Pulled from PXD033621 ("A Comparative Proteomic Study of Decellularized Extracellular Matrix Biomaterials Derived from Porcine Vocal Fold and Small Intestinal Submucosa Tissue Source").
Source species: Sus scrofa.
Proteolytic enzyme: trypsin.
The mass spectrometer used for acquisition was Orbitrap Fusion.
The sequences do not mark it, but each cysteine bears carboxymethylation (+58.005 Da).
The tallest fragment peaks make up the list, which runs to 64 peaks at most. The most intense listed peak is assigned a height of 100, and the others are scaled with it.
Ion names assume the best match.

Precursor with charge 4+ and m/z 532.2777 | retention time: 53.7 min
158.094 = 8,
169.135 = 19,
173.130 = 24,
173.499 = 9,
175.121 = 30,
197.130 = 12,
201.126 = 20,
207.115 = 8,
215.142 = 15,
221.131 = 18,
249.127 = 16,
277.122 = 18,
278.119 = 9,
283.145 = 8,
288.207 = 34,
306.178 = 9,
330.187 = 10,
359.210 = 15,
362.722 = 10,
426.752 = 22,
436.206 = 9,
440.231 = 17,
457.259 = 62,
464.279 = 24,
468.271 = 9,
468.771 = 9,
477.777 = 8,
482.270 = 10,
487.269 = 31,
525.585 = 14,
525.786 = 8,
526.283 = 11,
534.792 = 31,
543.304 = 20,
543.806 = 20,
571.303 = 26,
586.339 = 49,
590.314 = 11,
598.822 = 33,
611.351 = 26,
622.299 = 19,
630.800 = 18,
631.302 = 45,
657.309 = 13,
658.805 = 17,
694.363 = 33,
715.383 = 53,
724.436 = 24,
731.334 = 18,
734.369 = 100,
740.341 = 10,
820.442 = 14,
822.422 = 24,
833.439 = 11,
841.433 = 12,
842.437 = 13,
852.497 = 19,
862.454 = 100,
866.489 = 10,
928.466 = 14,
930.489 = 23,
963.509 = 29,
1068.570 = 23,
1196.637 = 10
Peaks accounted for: 175.121 (y1 +R); 457.259 (y4 +PGQ); 571.303 (y5 +N); 734.369 (y6 +Y); 833.439 (y7 +V); 930.489 (y8 +P); 464.279 (b4); 611.351 (b5 +F); 306.178 (b5++); 724.436 (b6 +L); 362.722 (b6++); 852.497 (b7 +Q); 426.752 (b7++); 1068.570 (b9 +TD); 534.792 (b9++); 1196.637 (b10 +Q); 598.822 (b10++); 158.094 (y1-NH3); 440.231 (y4-NH3); 468.271 (b8-H2O++); 525.786 (b9-H2O++); 283.145 (int PGQ); 468.771 (b8-H2O++ iso1); 526.283 (b9-H2O++ iso1)
Candidates, best first:
1) RGHIFLQTDQPVYNPGQR 0.99
PTMs: none; Formula: C94H144N30O27; Theoretical neutral mass: 2125.0817 Da; Explained intensity: 40%; Observed mass: 2125.082 Da; Order not shown by the fragments: R1-I4, T8-D9, P15-Q17